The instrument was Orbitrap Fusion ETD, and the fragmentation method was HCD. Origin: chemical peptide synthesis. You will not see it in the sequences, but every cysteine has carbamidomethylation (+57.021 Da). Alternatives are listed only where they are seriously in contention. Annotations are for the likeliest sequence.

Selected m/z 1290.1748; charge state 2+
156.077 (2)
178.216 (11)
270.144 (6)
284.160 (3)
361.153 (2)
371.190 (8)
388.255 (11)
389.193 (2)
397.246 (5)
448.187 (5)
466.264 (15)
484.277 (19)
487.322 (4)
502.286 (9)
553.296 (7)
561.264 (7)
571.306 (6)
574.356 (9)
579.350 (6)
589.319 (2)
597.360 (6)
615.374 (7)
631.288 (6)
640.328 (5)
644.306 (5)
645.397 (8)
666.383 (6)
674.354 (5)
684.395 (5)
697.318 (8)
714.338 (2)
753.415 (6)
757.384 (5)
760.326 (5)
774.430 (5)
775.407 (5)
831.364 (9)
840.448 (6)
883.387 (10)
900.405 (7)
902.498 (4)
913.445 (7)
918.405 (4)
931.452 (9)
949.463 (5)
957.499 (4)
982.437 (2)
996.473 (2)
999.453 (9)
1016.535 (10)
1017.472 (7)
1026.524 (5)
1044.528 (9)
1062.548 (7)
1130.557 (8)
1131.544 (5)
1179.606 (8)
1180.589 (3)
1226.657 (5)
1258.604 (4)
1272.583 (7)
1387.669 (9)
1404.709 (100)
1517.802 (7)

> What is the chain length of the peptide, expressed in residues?
23 residues in total.

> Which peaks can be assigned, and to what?
388.255 -> y3 +LQK, 487.322 -> y4 +V, 574.356 -> y5 +S, 645.397 -> y6 +A, 774.430 -> y7 +E, 902.498 -> y8 +Q, 1016.535 -> y9 +N, 1179.606 -> y10 +Y, 1404.709 -> y12 +PQ, 1517.802 -> y13 +I, 502.286 -> b5, 615.374 -> b6 +L, 949.463 -> b9 +SSC, 1062.548 -> b10 +L, 1387.669 -> y12-NH3, 270.144 -> b3-H2O, 484.277 -> b5-H2O, 597.360 -> b6-H2O, 684.395 -> b7-H2O, 931.452 -> b9-H2O, 1044.528 -> b10-H2O, 361.153 -> int SCL, 448.187 -> int LSSC, 631.288 -> int PQYNQ, 760.326 -> int PQYNQE, 1180.589 -> y10 M+1

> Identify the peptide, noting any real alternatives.
ISSLTLSSCLIPQYNQEASVLQK
Chance of being right: 99%

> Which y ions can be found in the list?
y3, y4, y5, y6, y7, y8, y9, y10, y12 and y13.

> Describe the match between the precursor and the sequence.
The error is +1.5 ppm, given a calculated m/z of 1290.1729.

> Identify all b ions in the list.
b5, b6, b9 and b10.